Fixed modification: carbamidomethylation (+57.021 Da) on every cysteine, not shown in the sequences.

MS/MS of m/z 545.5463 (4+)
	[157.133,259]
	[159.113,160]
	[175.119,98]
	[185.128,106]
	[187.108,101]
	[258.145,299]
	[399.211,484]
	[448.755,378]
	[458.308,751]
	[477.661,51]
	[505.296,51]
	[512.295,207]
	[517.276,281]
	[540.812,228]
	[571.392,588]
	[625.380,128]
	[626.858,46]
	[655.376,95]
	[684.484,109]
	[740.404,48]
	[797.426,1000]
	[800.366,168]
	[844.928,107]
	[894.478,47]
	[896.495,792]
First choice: HKGSFENLSVAIVGDILHSR
Probability correct: 99%
Calculated mass: 2178.1546 Da | Precursor mass error: +0.7 ppm | Matched intensity: 68% | Bonds covered: 10 of 19 | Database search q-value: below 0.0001 | Protein match: Aspartate carbamoyltransferase catalytic subunit (pyrB, Q88D30) | Organism: Pseudomonas putida | Residues whose order the peaks leave open: H1-N7, L8-V10, H18-S19
Fragment assignments:
	[157.133,259] internal AI-CO
	[159.113,160] internal SV-CO
	[175.119,98] y1
	[185.128,106] internal AI
	[187.108,101] internal SV
	[258.145,299] internal SVA
	[399.211,484] y3
	[448.755,378] y8++
	[458.308,751] ?
	[477.661,51] ?
	[505.296,51] y9++
	[512.295,207] y4
	[517.276,281] ?
	[540.812,228] y10++
	[571.392,588] ?
	[625.380,128] y5
	[626.858,46] ?
	[655.376,95] ?
	[684.484,109] ?
	[740.404,48] y6
	[797.426,1000] y7
	[800.366,168] b7
	[844.928,107] ?
	[894.478,47] ?
	[896.495,792] y8

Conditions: Sample origin: Pseudomonas putida KT2440. Sample conditions: strain: PaW85 (KT2440 isogenic); material: whole cells; genotype: rluA deletion; medium: M9 glucose + casamino acids; time: mid-log phase. Enzyme used for proteolysis: trypsin. Which instrument? LTQ Orbitrap XL.